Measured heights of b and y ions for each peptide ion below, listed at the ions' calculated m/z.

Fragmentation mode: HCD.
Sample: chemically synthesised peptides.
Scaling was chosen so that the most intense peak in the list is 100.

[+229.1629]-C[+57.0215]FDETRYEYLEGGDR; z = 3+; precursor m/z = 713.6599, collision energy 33
175.119 76 y1
390.201 6 b1
404.189 43 y4
519.747 8 b6 2+
533.231 25 y5
537.269 6 b2
646.315 18 y6
652.296 73 b3
665.800 22 b8 2+
679.820 100 y11 2+
744.342 57 y12 2+
747.332 22 b9 2+
781.339 45 b4
803.874 16 b10 2+
809.379 31 y7
868.395 24 b11 2+
875.389 10 y14 2+
938.421 18 y8
982.930 49 b14 2+
1101.485 18 y9

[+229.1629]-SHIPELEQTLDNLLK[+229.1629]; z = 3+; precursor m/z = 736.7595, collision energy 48
227.634 2 b2 2+
284.176 5 b3 2+
317.202 23 b1
332.703 4 b4 2+
376.276 33 y1
397.224 14 b5 2+
453.766 4 b6 2+
454.261 100 b2
489.360 28 y2
518.287 3 b7 2+
567.345 63 b3
582.317 1 b8 2+
602.444 6 y3
716.487 6 y4
793.441 9 b5
831.514 4 y5
906.525 3 b6
1035.567 2 b7

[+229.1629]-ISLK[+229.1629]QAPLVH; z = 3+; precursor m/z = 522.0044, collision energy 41
156.077 100 y1
255.145 10 y2
343.254 5 b1
430.286 4 b2
450.818 17 b4 2+
465.282 1 y4
514.847 30 b5 2+
543.370 2 b3
550.366 50 b6 2+
598.892 9 b7 2+
655.434 14 b8 2+
704.968 1 b9 2+

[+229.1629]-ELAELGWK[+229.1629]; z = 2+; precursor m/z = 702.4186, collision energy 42
359.213 100 b1
376.276 51 y1
472.297 43 b2
543.334 33 b3
562.355 16 y2
619.377 30 y3
672.377 47 b4
732.461 15 y4
785.461 12 b5
842.482 14 b6
861.503 6 y5
932.540 7 y6
1028.561 2 b7
1045.624 5 y7